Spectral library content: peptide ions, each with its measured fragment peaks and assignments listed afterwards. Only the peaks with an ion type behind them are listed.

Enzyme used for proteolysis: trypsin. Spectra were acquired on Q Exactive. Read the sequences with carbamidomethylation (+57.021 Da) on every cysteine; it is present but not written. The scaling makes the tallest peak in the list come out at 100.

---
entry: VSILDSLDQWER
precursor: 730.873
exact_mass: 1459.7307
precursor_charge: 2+
m_z: [1048.475, 933.448, 1161.556, 282.181, 618.301, 733.320, 175.119, 187.108, 846.410]
height: [100, 88, 75, 58, 49, 37, 36, 32, 19]
ion: ["y8", "y7", "y9", "b3-H2O", "y4", "y5", "y1", "b2", "y6"]
Confidence: confident